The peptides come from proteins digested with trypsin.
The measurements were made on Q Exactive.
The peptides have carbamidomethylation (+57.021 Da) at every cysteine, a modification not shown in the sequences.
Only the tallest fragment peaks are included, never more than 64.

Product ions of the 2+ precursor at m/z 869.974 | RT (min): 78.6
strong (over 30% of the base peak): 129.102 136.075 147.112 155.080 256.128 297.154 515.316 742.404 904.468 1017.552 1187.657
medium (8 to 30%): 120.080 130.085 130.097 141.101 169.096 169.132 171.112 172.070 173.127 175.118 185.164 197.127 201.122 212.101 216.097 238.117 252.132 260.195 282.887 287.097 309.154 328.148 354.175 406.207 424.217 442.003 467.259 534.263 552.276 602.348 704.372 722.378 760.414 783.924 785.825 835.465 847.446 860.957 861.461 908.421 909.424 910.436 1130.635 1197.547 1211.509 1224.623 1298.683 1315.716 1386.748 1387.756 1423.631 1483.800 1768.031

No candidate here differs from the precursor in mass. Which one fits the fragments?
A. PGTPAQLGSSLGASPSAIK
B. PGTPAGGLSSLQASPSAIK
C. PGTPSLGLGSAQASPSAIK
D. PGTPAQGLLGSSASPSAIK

The answer is D, PGTPAQGLLGSSASPSAIK. The counts of b and y ions that match are 16 for A, 12 for B, 10 for C and 21 for D.

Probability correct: 99%
Assignments: 129.102 -> y_1-H2O | 130.085 -> y_1-NH3 | 141.101 -> internal-PA-CO | 147.112 -> y_1 | 155.080 -> b_2 | 169.096 -> internal-PA | 171.112 -> internal-GL | 238.117 -> b_3-H2O | 256.128 -> b_3 | 260.195 -> y_2 | 297.154 -> internal-PAQ | 354.175 -> internal-PAQG | 406.207 -> b_5-H2O | 424.217 -> b_5 | 467.259 -> internal-PAQGL | 515.316 -> y_5 | 534.263 -> b_6-H2O | 552.276 -> b_6 | 602.348 -> y_6 | 704.372 -> b_8-H2O | 722.378 -> b_8 | 742.404 -> y_16²⁺ | 760.414 -> y_8 | 783.924 -> y_17-H2O²⁺ | 835.465 -> b_9 | 847.446 -> y_9 | 860.957 -> prec-H2O²⁺ | 861.461 -> prec-H2O²⁺ iso1 | 904.468 -> y_10 | 1017.552 -> y_11 | 1130.635 -> y_12 | 1187.657 -> y_13 | 1224.623 -> b_14 | 1298.683 -> y_14-NH3 | 1315.716 -> y_14 | 1386.748 -> y_15 | 1387.756 -> y_15 iso1 | 1483.800 -> y_16